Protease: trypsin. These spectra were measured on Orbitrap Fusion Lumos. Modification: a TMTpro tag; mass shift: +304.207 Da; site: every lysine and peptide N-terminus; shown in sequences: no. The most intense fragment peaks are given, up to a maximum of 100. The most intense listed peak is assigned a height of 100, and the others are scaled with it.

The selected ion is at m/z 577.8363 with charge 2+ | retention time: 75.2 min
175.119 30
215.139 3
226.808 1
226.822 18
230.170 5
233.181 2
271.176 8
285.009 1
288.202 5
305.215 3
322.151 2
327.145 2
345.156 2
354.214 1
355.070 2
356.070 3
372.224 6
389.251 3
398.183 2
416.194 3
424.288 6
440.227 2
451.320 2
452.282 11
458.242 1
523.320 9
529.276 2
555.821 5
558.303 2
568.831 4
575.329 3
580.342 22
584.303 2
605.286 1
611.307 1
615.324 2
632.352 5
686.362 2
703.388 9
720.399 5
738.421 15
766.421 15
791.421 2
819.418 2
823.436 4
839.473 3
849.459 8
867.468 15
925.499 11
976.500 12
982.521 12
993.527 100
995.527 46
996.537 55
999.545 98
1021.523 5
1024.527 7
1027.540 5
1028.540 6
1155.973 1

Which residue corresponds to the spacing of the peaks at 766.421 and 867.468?
Spacing 101.047 -> threonine (T), residue mass 101.048.

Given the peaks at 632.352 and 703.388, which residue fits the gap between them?
The gap comes to 71.036. The residue that fits is alanine (A), residue mass 71.037.

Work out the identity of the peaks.
175.119,y1
288.202,y2
389.251,y3
575.329,y4
632.352,y5
703.388,y6
452.282,b1
523.320,b2
580.342,b3
766.421,b4
867.468,b5
271.176,y2-17
372.224,y3-17
558.303,y4-17
615.324,y5-17
686.362,y6-17
849.459,b5-18
424.288,a1
738.421,a4
839.473,a5
568.831,prec-18^2+
327.145,int(GWT-18)
345.156,int(GWT)
416.194,int(AGWT)
458.242,int(GWTL)
305.215,intact tag

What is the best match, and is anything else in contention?
FAGWTLR
Reliability: 0.99
Other candidates: -

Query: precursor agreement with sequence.
The mass error is +1.0 ppm, as the calculated m/z is 577.8357.

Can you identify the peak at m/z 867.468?
The peak at m/z 867.468 belongs to b5, i.e. the first 5 residues (FAGWT), charge 1+.